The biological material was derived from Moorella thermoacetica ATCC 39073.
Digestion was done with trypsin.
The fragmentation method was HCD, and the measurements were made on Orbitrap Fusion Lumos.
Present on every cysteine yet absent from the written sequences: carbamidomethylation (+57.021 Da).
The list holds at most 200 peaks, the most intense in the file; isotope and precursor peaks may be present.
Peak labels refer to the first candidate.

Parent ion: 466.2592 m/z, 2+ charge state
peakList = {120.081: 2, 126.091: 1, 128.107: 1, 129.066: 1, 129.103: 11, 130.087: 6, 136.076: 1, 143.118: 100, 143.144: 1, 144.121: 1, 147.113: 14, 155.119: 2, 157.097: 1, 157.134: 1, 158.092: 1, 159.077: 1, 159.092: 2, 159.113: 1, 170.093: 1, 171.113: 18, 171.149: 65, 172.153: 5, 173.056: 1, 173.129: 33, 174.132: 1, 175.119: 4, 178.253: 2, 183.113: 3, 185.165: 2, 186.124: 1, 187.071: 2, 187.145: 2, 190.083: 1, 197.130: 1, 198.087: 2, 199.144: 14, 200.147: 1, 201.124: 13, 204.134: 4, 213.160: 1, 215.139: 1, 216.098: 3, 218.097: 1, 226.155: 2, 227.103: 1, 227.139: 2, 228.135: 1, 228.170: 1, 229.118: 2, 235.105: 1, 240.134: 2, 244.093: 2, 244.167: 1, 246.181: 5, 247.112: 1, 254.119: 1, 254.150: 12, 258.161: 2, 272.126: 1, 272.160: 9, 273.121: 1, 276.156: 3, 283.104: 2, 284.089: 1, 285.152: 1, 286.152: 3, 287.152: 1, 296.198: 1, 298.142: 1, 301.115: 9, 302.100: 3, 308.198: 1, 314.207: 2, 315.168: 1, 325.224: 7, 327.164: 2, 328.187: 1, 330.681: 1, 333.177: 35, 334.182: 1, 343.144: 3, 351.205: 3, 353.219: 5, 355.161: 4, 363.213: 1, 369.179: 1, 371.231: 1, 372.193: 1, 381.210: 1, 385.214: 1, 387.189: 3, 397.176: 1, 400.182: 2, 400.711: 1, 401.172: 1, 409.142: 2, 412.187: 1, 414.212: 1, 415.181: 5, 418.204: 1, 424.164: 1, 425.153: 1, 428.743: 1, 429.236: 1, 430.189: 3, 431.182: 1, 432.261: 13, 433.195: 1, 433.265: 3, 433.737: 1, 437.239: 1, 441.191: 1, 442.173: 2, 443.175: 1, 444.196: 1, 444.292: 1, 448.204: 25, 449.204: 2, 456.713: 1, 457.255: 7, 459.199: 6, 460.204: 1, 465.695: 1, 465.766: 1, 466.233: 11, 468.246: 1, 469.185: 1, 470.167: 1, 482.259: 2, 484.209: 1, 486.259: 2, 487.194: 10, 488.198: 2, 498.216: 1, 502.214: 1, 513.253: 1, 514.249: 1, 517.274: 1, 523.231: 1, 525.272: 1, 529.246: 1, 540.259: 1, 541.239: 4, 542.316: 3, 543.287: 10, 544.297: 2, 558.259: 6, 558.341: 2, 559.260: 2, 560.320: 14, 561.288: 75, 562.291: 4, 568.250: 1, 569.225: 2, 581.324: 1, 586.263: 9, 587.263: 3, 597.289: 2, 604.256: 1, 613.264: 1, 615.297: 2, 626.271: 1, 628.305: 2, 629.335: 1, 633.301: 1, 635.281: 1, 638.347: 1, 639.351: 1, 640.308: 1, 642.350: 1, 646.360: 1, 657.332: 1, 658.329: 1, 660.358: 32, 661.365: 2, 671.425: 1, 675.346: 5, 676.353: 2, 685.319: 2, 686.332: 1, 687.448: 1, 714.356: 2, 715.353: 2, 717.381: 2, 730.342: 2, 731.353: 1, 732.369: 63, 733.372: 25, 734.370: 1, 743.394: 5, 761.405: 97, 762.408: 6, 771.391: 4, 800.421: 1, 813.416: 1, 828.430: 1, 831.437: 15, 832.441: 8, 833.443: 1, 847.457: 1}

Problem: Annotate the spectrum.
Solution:
y_1 +K 147.113
y_2 +E 276.156
y_3 +G 333.177
y_4 +D 448.204
y_5 +L 561.288
y_6 +V 660.358
y_6++ 330.681
y_7 +T 761.405
y_7++ 381.210
b_2 +GI 171.113
b_3 +T 272.160
b_4 +V 371.231
y_1-H2O 129.103
y_1-NH3 130.087
y_3-H2O 315.168
y_4-NH3 431.182
y_6-H2O 642.350
y_7-H2O 743.394
y_8-H2O++ 428.743
y_8-NH3++ 429.236
b_3-H2O 254.150
b_4-H2O 353.219
b_6-H2O 581.324
b_7-H2O 638.347
a_2 143.118
a_3 244.167
precursor-H2O++ 457.255
internal GE-CO 159.077
internal DG 173.056
internal TV-CO 173.129
internal TV-H2O 183.113
internal VL-CO 185.165
internal GE 187.071
internal IT-CO 187.145
internal IT-H2O 197.130
internal TV 201.124
internal VL 213.160
internal IT 215.139
internal LD 229.118
internal DGE-H2O 284.089
internal ITV-H2O 296.198
internal DGE 302.100
internal ITV 314.207
internal VLD 328.187
internal LDGE 415.181
a_2 isotope 144.121
internal TV-CO isotope 174.132
y_3 isotope 334.182
y_4 isotope 449.204
y_5 isotope 562.291
y_6 isotope 661.365
y_7 isotope 762.408

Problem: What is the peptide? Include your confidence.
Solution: GITVLDGEK
Posterior probability: 0.99
Alternatives: none
Looks chimeric with: VVGDQWVK, 2+, precursor 465.76. Ions: b_2 199.144, y_2 246.181, y_3 432.261, y_4 560.320, y_5 675.346, y_6 732.369, y_7 831.437